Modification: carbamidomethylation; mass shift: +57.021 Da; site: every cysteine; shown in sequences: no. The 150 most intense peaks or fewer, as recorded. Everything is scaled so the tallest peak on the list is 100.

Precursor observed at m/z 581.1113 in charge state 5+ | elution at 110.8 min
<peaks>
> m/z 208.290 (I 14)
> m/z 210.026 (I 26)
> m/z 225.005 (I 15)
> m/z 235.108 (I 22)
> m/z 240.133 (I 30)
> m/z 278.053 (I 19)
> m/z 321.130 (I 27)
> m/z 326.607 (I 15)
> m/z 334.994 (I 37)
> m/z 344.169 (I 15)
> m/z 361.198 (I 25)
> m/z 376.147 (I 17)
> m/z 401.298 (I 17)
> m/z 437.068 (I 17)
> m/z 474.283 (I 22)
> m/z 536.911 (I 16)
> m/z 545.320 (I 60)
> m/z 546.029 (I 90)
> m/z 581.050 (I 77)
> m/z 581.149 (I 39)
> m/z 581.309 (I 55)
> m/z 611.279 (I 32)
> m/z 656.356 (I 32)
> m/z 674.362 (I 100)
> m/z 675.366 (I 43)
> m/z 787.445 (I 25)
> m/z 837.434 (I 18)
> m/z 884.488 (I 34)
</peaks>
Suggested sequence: DRHSGVATVGRPRPPSSYPPIEALWR
Estimated confidence: 60%
Lower-ranked matches: n/a
Labelled peaks: 674.362 y5, 545.320 y4, 675.366 y5 M+1, 656.356 y5-18, 361.198 y2, 787.445 y6, 474.283 y3, 344.169 y2-17

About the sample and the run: Organisms in this study: Leishmania tarentolae and Trypanosoma cruzi cruzi. Proteins were proteolysed with trypsin. Instrument used: Q Exactive. Fragmentation used: HCD.